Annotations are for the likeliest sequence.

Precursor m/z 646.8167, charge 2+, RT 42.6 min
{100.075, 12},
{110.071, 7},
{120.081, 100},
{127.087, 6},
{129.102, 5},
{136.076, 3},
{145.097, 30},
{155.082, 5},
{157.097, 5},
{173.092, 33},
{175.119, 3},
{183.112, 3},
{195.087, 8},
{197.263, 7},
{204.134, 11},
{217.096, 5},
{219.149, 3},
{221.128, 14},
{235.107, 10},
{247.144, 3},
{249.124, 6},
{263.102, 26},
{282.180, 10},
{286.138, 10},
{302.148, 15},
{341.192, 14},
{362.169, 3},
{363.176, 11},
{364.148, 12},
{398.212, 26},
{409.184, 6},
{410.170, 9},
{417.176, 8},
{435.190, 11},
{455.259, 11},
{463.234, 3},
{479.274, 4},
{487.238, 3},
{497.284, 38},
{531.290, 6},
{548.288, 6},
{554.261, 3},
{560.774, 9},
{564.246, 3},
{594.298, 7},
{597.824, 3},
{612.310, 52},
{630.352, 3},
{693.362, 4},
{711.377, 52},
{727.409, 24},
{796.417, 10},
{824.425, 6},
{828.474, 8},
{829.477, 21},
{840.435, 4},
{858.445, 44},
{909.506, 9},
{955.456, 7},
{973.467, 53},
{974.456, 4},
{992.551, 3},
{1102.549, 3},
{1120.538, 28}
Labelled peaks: 110.071 imm(H), 120.081 imm(F), 129.102 y1-H2O, 145.097 a2, 155.082 b2-H2O, 157.097 internal VG, 173.092 b2, 195.087 internal GH, 204.134 y2, 219.149 internal FV-CO, 221.128 internal TF-CO, 235.107 internal FD-CO, 247.144 internal FV, 249.124 internal TF, 263.102 internal FD, 302.148 b3-H2O, 341.192 y3, 362.169 internal DFV, 364.148 internal TFD, 398.212 y4, 409.184 internal DVGH, 410.170 internal FDF, 417.176 b4-H2O, 435.190 b4, 487.238 y9++, 497.284 y5, 560.774 y10++, 564.246 b5-H2O, 594.298 y6-H2O, 612.310 y6, 693.362 y7-H2O, 711.377 y7, 840.435 y8-H2O, 858.445 y8, 955.456 y9-H2O, 973.467 y9, 1120.538 y10
Putative peptide: ATFDFVDVGHGK, confident
Chemical formula: C59H85N15O18
Share of listed intensity explained: 77%
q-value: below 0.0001
Protein: C3H1-type domain-containing protein (SMACR_07226, A0A8S8ZRD7)
Observed mass: 1291.619 Da
Stretches of unproven order: A1-T2, G11-K12

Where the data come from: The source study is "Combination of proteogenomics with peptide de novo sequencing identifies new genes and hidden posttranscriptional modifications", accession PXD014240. Taxon: Sordaria macrospora. Experimental condition: strain: R19027 (wild type); genotype: wild type; genome: PRJNA391581; material: mycelium; time: 7 days; medium: BMM liquid medium; method: trypsin digestion, pH 8. Protease used: trypsin.